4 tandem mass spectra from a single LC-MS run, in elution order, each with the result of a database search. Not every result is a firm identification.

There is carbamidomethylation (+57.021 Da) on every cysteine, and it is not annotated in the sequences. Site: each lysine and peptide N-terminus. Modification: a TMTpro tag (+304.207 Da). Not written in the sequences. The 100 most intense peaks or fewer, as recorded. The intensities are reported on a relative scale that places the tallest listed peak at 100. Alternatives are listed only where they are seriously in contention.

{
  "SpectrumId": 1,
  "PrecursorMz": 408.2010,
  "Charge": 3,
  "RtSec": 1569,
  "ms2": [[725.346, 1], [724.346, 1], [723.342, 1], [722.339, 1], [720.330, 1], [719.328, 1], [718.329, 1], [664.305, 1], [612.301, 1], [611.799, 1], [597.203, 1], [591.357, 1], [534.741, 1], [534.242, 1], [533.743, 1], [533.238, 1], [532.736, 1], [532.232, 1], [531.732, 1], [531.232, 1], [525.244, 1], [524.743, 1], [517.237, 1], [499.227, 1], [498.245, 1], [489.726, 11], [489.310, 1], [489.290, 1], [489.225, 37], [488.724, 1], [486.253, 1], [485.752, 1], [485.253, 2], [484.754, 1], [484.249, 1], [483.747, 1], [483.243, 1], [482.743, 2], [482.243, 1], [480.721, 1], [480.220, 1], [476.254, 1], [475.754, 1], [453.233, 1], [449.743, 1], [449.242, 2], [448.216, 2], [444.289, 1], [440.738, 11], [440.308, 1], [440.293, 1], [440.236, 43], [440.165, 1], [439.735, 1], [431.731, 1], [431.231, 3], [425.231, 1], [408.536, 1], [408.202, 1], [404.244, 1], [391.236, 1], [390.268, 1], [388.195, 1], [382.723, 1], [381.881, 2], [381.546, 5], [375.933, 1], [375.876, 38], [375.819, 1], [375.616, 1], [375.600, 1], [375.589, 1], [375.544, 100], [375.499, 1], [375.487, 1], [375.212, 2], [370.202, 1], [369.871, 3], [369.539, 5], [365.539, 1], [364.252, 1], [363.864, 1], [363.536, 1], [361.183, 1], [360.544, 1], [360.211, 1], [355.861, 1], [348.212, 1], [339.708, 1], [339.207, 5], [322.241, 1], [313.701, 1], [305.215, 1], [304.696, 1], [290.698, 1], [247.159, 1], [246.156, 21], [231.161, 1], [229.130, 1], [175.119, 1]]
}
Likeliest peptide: RFS[Phospho]SDAR
Reliability: near certain
Mods: phosphorylation on S3; Elemental formula: C42[13C]7H81N14[15N]2O18P; Precursor mass error: -1.3 ppm; Matched intensity: 73%
Marked peaks:
mz,ion
175.119,y1
229.130,y2-17
231.161,b1^2
246.156,y2
247.159,y2+i
304.696,b2^2
305.215,tag ion
339.207,b3-98^2
339.708,b3-98^2+i
361.183,y3
375.544,parent-98^3
382.723,b4-98^2
388.195,b3^2
408.202,parent^3
408.536,parent^3+i
440.236,b5-98^2
440.738,b5-98^2+i
448.216,y4
475.754,b6-98^2
476.254,b6-98^2+i
480.220,b5-18^2
480.721,b5-18^2+i
489.225,b5^2
489.726,b5^2+i
517.237,y5-98
524.743,b6^2
525.244,b6^2+i
591.357,b2-17
597.203,y5-18
611.799,parent^2
612.301,parent^2+i
664.305,y6-98

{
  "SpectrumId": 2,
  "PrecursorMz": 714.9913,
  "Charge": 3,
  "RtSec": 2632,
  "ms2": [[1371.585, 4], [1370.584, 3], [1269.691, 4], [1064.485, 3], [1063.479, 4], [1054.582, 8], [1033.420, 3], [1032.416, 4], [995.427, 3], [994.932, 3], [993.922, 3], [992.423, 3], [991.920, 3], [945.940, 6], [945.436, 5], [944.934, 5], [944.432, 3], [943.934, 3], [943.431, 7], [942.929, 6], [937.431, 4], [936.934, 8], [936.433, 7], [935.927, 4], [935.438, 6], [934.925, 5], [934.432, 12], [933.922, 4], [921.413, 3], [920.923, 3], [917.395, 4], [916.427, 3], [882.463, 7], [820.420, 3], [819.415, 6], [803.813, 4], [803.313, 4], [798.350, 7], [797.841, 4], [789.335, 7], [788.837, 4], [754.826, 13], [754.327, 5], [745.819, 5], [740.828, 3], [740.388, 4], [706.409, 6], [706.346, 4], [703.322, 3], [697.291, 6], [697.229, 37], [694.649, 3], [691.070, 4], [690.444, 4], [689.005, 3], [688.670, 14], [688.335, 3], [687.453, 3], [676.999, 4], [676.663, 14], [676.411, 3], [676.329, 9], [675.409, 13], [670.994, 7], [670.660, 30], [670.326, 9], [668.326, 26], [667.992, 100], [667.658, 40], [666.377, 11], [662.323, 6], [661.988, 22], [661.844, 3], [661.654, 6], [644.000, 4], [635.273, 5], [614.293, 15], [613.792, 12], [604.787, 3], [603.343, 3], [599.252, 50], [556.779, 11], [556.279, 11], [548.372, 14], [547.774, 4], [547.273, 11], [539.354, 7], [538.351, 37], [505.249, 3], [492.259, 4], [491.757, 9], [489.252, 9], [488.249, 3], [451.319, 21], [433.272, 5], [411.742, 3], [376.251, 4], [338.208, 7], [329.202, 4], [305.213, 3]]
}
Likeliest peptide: QT[Phospho]STDDECFHSK
Reliability: likely
Close rivals: QTS[Phospho]TDDECFHSK (long shot)
Marked peaks, assuming the first:
mz,ion
305.213,tag ion
329.202,y3-18^2
338.208,y3^2
411.742,y4^2
433.272,b1
451.319,y1
491.757,y5^2
492.259,y5^2+i
538.351,y2
539.354,y2+i
547.273,y6-18^2
547.774,y6-18^2+i
556.279,y6^2
556.779,y6^2+i
603.343,b3-98
604.787,y7-18^2
613.792,y7^2
614.293,y7^2+i
675.409,y3
676.411,y3+i
754.327,b10-98^2
797.841,b11-98^2
798.350,b11-98^2+i
803.313,b10^2
803.813,b10^2+i
819.415,b5-98
820.420,b5-98+i
917.395,b5
1032.416,b6
1033.420,b6+i
1063.479,b7-98
1064.485,b7-98+i
1370.584,b9-98
1371.585,b9-98+i

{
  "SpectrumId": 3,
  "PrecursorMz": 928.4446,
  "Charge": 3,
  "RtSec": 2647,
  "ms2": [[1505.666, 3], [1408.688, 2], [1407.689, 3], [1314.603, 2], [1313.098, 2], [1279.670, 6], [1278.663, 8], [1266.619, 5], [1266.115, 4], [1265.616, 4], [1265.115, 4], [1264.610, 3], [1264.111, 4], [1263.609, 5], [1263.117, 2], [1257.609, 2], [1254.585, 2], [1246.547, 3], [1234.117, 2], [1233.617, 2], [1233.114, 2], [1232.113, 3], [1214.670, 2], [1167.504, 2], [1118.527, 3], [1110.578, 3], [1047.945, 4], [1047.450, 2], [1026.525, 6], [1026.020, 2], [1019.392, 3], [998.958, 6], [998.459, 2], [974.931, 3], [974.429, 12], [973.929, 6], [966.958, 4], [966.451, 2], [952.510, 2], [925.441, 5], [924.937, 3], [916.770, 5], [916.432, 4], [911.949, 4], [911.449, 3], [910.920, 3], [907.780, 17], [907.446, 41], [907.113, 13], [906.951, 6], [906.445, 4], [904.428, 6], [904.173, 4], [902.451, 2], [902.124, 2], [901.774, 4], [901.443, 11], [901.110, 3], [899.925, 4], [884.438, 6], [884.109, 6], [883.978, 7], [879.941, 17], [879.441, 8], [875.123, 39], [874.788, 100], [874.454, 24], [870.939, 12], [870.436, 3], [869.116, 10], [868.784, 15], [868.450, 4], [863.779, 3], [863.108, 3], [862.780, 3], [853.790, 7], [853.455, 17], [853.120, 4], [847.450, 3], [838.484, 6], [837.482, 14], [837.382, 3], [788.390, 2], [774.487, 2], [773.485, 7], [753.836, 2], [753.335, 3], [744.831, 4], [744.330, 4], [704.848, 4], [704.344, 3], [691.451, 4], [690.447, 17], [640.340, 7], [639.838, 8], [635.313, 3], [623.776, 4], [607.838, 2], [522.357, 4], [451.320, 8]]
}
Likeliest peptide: NM[Oxidation]S[Phospho]EREVSTAPAGTDM[Oxidation]PAAK
Reliability: near certain
Mods: oxidation on M2, phosphorylation on S3 and oxidation on M16; Elemental formula: C99[13C]14H190N27[15N]4O43PS2; Precursor mass error: -1.6 ppm; Matched intensity: 32%
Marked peaks:
mz,ion
451.320,y1
522.357,y2
607.838,y10-64^2
623.776,b7^2
635.313,b3-98
639.838,y10^2
640.340,y10^2+i
690.447,y4
691.451,y4+i
704.344,b10-98^2
704.848,b10-98^2+i
744.330,b10-18^2
744.831,b10-18^2+i
753.335,b10^2
753.836,b10^2+i
773.485,y5-64
774.487,y5-64+i
788.390,b12-98^2
837.382,b12^2
837.482,y5
838.484,y5+i
874.454,y15-18^2
907.113,parent-64^3
924.937,b15-98^2
925.441,b15-98^2+i
952.510,y6
973.929,b15^2
974.429,b15^2+i
974.931,b15^2+2i
998.459,b16-98^2
1026.020,y17^2
1047.450,b16^2
1047.945,b16^2+i
1110.578,y8
1214.670,y10-64
1246.547,b7
1278.663,y10
1279.670,y10+i
1407.689,b10-98
1408.688,b10-98+i
1505.666,b10

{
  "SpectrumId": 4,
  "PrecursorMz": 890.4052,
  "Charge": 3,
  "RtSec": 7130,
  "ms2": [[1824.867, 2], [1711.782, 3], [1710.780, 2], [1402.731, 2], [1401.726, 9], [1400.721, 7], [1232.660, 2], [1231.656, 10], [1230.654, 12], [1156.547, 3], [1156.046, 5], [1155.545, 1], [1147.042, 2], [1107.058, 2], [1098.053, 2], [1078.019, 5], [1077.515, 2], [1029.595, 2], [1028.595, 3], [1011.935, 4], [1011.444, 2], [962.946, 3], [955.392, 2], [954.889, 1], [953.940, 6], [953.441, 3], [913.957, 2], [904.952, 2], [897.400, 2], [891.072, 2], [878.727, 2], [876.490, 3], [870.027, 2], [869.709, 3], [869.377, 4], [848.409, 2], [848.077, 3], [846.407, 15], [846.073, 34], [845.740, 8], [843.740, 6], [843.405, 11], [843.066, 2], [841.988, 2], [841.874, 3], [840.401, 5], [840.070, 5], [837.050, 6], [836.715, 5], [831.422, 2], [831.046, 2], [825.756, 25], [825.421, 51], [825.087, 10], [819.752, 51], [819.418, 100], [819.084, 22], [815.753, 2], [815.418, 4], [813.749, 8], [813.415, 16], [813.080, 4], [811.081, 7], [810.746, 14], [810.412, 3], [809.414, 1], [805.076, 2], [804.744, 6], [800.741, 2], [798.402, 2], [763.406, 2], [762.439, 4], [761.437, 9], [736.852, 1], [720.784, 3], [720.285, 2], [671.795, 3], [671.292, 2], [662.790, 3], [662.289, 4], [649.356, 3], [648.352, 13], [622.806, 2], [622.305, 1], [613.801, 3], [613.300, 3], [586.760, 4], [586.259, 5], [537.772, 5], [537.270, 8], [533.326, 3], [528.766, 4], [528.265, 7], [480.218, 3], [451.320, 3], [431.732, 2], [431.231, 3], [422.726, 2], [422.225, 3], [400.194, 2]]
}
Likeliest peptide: IDDIPGLSDTS[Phospho]PDLSSRSS[Phospho]SR
Reliability: long shot
Close rivals: IDDIPGLSDTS[Phospho]PDLSSRS[Phospho]SSR (long shot); IDDIPGLSDTS[Phospho]PDLSS[Phospho]RSSSR (long shot); IDDIPGLSDTS[Phospho]PDLSSRSSS[Phospho]R (long shot)
Marked peaks, assuming the first:
mz,ion
431.231,y8-98^2
431.732,y8-98^2+i
480.218,y8^2
533.326,b2
537.270,y10-98^2
537.772,y10-98^2+i
586.259,y10^2
586.760,y10^2+i
648.352,b3
649.356,b3+i
671.292,y12-98^2
671.795,y12-98^2+i
720.285,y12^2
720.784,y12^2+i
761.437,b4
762.439,b4+i
954.889,y17^2
955.392,y17^2+i
1028.595,b7
1029.595,b7+i
1077.515,b17^2
1078.019,b17^2+i
1155.545,b19-98^2
1230.654,b9
1231.656,b9+i
1232.660,b9+2i
1400.721,b11-98
1401.726,b11-98+i
1402.731,b11-98+2i
1710.780,b13
1711.782,b13+i

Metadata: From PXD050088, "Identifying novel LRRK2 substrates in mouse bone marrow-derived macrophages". The sample derives from Mus musculus. Cells lysed in urea buffer, reduced, alkylated, digested with LysC and trypsin, TMTpro 16-plex labelled and pooled. Phosphopeptides enriched by sequential metal oxide affinity chromatography (SMOAC), basic reversed-phase fractionated, analysed on an Orbitrap Eclipse with HCD MS2 or SPS MS3. Recorded for this sample: material: bone marrow-derived macrophages. Peptides were produced with trypsin as the protease. The instrument in this experiment was Orbitrap Eclipse; ions were fragmented by CID.